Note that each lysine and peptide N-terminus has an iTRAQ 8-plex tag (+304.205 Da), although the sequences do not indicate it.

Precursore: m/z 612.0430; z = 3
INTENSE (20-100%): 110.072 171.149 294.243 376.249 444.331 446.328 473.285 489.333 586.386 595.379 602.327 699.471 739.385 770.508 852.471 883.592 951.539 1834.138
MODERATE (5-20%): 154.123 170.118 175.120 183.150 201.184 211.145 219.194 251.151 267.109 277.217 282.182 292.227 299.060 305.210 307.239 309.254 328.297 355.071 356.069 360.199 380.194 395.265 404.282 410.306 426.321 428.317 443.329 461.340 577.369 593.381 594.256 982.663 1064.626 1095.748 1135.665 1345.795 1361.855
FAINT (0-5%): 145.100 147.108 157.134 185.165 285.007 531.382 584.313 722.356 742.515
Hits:
1. ALPLALVLHELGAGR, 0.99
Calculated mass: 1833.1143 Da; Precursor mass error: -3.9 ppm; Share of listed intensity explained: 65%; Bond coverage: 12 of 14; Source protein: Thymidine phosphorylase (TYMP, P19971); Species: Homo sapiens; Measured neutral mass: 1833.107 Da
Fragment matches: H immonium = 110.072, y1 = 175.120, int(LP-CO) = 183.150, int(LP) = 211.145, int(LH) = 251.151, int(HE) = 267.109, int(PLA) = 282.182, y4 = 360.199, b1 = 376.249, int(LHE) = 380.194, int(LPLA) = 395.265, a2 = 461.340, y5 = 473.285, b2 = 489.333, y6-H2O = 584.313, b3 = 586.386, y6 = 602.327, b4 = 699.471, y7-NH3 = 722.356, y7 = 739.385, a5 = 742.515, b5 = 770.508, y8 = 852.471, b6 = 883.592, y9 = 951.539, b7 = 982.663, y10 = 1064.626, b8 = 1095.748, y11 = 1135.665, y13 = 1345.795, b10 = 1361.855

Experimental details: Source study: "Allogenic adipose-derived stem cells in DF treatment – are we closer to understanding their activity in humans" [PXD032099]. Species: Homo sapiens. Sample conditions: material: wound scraping; clinical group: neuropathic diabetic foot ulcer. Peptides were generated by digestion with trypsin. Instrument = Q Exactive. The peak lists were processed by MaxQuant, which moves fragments of known charge to their 1+ m/z.